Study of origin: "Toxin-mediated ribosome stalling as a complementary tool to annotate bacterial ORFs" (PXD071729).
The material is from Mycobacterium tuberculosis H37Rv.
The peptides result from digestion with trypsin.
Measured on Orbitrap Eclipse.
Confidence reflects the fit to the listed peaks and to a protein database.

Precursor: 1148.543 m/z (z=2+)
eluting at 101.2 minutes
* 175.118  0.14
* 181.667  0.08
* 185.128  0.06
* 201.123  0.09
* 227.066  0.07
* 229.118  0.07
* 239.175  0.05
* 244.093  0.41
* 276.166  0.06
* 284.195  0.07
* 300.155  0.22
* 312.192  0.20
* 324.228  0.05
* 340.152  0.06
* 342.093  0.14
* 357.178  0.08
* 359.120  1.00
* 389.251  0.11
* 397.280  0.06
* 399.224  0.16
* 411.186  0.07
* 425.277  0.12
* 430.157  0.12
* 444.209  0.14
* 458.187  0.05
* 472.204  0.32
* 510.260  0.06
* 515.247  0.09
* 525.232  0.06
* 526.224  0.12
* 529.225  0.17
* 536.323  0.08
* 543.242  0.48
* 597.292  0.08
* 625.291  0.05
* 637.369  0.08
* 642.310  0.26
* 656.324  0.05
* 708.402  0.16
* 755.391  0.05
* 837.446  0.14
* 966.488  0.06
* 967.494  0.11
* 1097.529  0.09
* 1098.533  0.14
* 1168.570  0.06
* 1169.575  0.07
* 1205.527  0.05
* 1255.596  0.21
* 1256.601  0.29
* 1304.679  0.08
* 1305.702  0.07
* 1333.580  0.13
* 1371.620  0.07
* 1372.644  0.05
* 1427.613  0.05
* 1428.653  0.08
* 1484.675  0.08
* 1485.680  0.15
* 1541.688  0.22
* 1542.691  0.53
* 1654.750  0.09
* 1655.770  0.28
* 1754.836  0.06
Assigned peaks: b3 (359.120) | b5 (543.242) | b2 (244.093) | b4 (472.204) | y11+i (1256.601) | b6 (642.310) | internal DIA (300.155) | y15 (1541.688) | y11 (1255.596) | internal DIAV (399.224) | y6 (708.402) | y14+i (1485.680) | a4 (444.209) | b3-17 (342.093) | y1 (175.118) | y7 (837.446) | y3 (389.251) | y9 (1097.529) | internal DI-28 (201.123) | a5 (515.247) | y5 (637.369) | y14 (1484.675) | y4 (536.323) | internal QDI (357.178) | internal DI (229.118) | internal IAV (284.195) | y10+i (1169.575) | b2-17 (227.066) | y8 (966.488) | y10 (1168.570) | internal IA (185.128) | y2 (276.166) | internal IAVI (397.280) | b5-18 (525.232) | b7 (755.391)
ID: DQDIAVIGGGDSAMEEATFLTR (99%)
Modified residues: none
Explained intensity: 65%
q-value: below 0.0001
Protein match: Thioredoxin reductase (trxB, P9WHH1)
Protein positions: 155-176
Precursor neutral mass: 2295.071 Da